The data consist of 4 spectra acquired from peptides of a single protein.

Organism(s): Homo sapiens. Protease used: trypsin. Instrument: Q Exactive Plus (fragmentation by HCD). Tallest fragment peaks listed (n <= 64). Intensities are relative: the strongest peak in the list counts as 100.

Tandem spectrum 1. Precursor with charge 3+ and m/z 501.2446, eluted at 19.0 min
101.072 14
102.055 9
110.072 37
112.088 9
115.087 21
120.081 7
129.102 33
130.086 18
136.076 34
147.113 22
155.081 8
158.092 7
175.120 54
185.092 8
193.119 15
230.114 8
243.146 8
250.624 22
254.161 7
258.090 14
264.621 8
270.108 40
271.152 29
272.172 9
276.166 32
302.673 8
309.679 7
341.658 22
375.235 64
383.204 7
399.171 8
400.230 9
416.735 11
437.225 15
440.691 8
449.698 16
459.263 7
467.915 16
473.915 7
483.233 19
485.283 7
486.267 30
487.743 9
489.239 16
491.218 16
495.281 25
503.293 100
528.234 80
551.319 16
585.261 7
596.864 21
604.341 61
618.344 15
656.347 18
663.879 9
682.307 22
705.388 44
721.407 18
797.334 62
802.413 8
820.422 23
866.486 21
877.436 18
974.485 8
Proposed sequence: GGRPC[Carbamidomethyl]PGDTTQVTR - 99%
Labelled peaks: 175.12 -> y1, 276.17 -> y2, 375.24 -> y3, 503.29 -> y4, 604.34 -> y5, 302.67 -> y5^2, 705.39 -> y6, 820.42 -> y7, 877.44 -> y8, 974.49 -> y9, 487.74 -> y9^2, 271.15 -> b3, 528.23 -> b5, 264.62 -> b5^2, 682.31 -> b7, 341.66 -> b7^2, 797.33 -> b8, 399.17 -> b8^2, 449.70 -> b9^2, 158.09 -> y1-NH3, 485.28 -> y4-H2O, 486.27 -> y4-NH3, 243.15 -> y4-H2O^2, 802.41 -> y7-H2O, 440.69 -> b9-H2O^2, 491.22 -> b10-H2O^2, 155.08 -> int PG, 230.11 -> int TQ, 254.16 -> int RP, 258.09 -> int PC[Carbamidomethyl], 270.11 -> int PGD, 101.07 -> immonium Q, 112.09 -> immonium R-NH3

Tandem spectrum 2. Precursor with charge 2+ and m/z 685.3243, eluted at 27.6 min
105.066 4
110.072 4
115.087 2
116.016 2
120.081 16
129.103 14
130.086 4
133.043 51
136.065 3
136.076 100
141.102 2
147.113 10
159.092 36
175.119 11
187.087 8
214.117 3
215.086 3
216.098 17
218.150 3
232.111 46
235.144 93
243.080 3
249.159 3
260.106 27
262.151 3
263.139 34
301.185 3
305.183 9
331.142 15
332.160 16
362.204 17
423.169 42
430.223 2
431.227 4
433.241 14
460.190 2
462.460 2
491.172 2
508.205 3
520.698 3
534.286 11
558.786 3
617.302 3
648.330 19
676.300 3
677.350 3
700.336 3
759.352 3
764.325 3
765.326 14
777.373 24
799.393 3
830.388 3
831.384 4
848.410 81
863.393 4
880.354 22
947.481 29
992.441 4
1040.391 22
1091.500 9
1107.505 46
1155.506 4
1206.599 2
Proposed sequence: YVC[Carbamidomethyl]VAENTAGSAK - 99%
Labelled peaks: 147.11 -> y1, 218.15 -> y2, 305.18 -> y3, 362.20 -> y4, 433.24 -> y5, 534.29 -> y6, 648.33 -> y7, 777.37 -> y8, 848.41 -> y9, 947.48 -> y10, 1107.51 -> y11, 263.14 -> b2, 423.17 -> b3, 129.10 -> y1-H2O, 130.09 -> y1-NH3, 831.38 -> y9-NH3, 235.14 -> a2, 216.10 -> int NT, 232.11 -> int VC[Carbamidomethyl]-CO, 260.11 -> int VC[Carbamidomethyl], 331.14 -> int C[Carbamidomethyl]VA, 133.04 -> immonium C(cam), 136.08 -> immonium Y

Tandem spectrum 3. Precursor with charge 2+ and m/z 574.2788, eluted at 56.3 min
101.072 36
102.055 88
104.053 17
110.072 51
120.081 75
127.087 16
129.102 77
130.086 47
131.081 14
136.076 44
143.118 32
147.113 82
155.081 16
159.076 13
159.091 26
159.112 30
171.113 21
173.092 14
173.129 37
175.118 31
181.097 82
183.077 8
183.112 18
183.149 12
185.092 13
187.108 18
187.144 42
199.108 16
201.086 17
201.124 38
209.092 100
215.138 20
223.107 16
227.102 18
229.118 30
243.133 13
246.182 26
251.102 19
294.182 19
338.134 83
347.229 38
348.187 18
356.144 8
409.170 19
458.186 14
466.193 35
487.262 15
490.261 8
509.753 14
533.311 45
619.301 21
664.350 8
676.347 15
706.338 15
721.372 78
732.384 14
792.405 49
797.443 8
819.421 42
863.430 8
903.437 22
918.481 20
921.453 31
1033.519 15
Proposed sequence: EPEAGMWTVK - 99%
Labelled peaks: 147.11 -> y1, 246.18 -> y2, 347.23 -> y3, 533.31 -> y4, 664.35 -> y5, 721.37 -> y6, 792.41 -> y7, 921.45 -> y8, 509.75 -> y9^2, 227.10 -> b2, 356.14 -> b3, 129.10 -> y1-H2O, 130.09 -> y1-NH3, 903.44 -> y8-H2O, 209.09 -> b2-H2O, 338.13 -> b3-H2O, 409.17 -> b4-H2O, 466.19 -> b5-H2O, 102.06 -> a1, 199.11 -> a2, 173.09 -> int EA-CO, 173.13 -> int TV-CO, 183.08 -> int EA-H2O, 183.11 -> int TV-H2O, 201.09 -> int EA, 201.12 -> int TV, 104.05 -> immonium M, 159.09 -> immonium W

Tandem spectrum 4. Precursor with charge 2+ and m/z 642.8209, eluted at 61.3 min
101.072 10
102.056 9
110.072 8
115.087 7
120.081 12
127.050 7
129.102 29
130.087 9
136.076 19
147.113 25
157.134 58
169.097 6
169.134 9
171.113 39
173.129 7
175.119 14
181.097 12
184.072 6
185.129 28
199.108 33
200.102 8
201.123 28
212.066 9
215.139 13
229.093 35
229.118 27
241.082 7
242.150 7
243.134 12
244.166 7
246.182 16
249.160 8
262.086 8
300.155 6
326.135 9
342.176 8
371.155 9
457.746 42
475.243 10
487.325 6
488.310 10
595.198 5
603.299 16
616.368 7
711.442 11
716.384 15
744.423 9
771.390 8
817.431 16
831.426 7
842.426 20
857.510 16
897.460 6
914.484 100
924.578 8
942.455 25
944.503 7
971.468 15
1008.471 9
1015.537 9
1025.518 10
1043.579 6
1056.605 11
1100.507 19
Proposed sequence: GDPTPTIQWNR - 99%
Labelled peaks: 175.12 -> y1, 475.24 -> y3, 603.30 -> y4, 716.38 -> y5, 817.43 -> y6, 914.48 -> y7, 457.75 -> y7^2, 1015.54 -> y8, 371.16 -> b4, 897.46 -> y7-NH3, 300.16 -> int TPT, 101.07 -> immonium Q

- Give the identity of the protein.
  Hemicentin-1 (HMCN1, Q96RW7).